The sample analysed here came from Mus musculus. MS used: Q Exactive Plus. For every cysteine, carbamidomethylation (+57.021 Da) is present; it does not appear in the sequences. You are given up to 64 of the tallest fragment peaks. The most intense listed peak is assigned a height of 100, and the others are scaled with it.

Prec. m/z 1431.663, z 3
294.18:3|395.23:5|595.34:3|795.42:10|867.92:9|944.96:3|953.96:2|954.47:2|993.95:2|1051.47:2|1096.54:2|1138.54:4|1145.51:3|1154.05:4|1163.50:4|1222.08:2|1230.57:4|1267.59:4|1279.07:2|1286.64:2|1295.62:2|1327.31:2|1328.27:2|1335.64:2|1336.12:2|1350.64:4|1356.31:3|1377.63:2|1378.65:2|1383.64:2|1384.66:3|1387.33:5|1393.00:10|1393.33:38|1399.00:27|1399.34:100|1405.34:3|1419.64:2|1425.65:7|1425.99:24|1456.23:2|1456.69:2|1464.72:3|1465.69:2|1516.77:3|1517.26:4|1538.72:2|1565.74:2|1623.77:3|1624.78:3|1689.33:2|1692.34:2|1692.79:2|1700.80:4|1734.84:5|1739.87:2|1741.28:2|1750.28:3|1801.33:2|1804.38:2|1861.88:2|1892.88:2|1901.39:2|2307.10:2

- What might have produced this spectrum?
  {"ESSGIDETKTDTLFVLPSRDDAT(ph)PVRDEPMDAESITFK": 0.98}

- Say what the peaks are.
  294.18: y2, 395.23: y3, 595.34: y5, 795.42: y7, 1138.54: y10, 1267.59: y11, 1538.72: y13, 1734.84: y15, 867.92: y15++, 993.95: y17++, 1051.47: y18++, 1279.07: y22++, 1565.74: y27++, 1163.50: b11, 1377.63: b13, 1623.77: b15, 1096.54: b20++, 2307.10: b21, 1154.05: b21++, 944.96: y17-H3PO4++, 1516.77: y27-H3PO4++, 1624.78: y29-H3PO4++, 1901.39: y33-H2O++, 1145.51: b11-H2O, 1464.72: b27-H3PO4++, 1700.80: b31-H3PO4++, 1741.28: b31-NH3++, 1399.00: precursor-H3PO4+++, 1425.65: precursor-H2O+++, 1425.99: precursor-NH3+++, 1378.65: b13 isotope, 1399.34: precursor-H3PO4+++ isotope, 1517.26: y27-H3PO4++ isotope

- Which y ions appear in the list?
  y2, y3, y5, y7, y10, y11, y13, y15, y17, y18, y22 and y27.